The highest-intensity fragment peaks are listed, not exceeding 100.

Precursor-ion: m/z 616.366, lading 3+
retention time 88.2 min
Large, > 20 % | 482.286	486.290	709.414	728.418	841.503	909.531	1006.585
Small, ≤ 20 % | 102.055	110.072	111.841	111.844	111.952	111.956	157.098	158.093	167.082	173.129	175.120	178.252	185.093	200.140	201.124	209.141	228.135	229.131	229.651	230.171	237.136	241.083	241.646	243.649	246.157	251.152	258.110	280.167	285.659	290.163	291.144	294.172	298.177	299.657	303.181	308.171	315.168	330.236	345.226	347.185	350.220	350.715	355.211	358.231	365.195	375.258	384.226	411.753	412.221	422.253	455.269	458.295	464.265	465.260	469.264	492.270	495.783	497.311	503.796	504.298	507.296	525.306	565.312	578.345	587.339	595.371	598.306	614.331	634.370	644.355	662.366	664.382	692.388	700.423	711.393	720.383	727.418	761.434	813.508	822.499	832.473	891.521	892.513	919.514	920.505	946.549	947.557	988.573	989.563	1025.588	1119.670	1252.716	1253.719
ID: (tmt)-QQEIIPSLNIHVAR (prob. 0.99)
Modifications: a TMT 6/10/11-plex tag on the N-terminus; Elemental formula: C79[13C]4H140N23[15N]O23; Theoretical neutral mass: 1846.0628 Da; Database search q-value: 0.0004; Source protein: Transcriptional regulator, TetR family (Dhaf_4533, B8FWN6); Position in protein: 141-154; Observed mass: 1846.076 Da
Interpreted peaks:
immonium E: 102.06
immonium H: 110.07
int. PS-28: 157.10
y1-17: 158.09
int. PS-18: 167.08
int. SL-28: 173.13
y1: 175.12
int. PS: 185.09
int. LN-28: 200.14
int. SL: 201.12
int. HV-28: 209.14
int. LN: 228.14
y2-17: 229.13
intact tag: 230.17
int. HV: 237.14
y4^2: 241.65
y2: 246.16
int. IH: 251.15
int. QE: 258.11
int. IPS-18: 280.17
int. IPS: 298.18
int. HVA: 308.17
int. SLN: 315.17
a1: 330.24
y3: 345.23
int. IHV: 350.22
y6^2: 355.21
b1: 358.23
int. NIH: 365.20
y7^2: 411.75
int. PSLN: 412.22
y8^2: 455.27
a2: 458.30
int. NIHV: 464.27
y4-17: 465.26
b2-17: 469.26
y4: 482.29
b2: 486.29
y9^2: 503.80
y9^2 M+1: 504.30
int. PSLNI: 525.31
y5-17: 578.35
a3: 587.34
y5: 595.37
b3-17: 598.31
int. PSLNIH: 662.37
y6-17: 692.39
a4: 700.42
y6: 709.41
b4-17: 711.39
b4: 728.42
a5: 813.51
y7: 822.50
b5: 841.50
y8-18: 891.52
y8: 909.53
y9-18: 988.57
y9-17: 989.56
y9: 1006.59
b7: 1025.59
y10: 1119.67
b9: 1252.72
b9 M+1: 1253.72

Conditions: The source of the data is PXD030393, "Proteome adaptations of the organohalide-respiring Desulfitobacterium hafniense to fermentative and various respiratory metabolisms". The biological source of the sample is Desulfitobacterium hafniense DCB-2. Proteins were digested with trypsin. Instrument used: Orbitrap Fusion Lumos. Fragmentation used: HCD.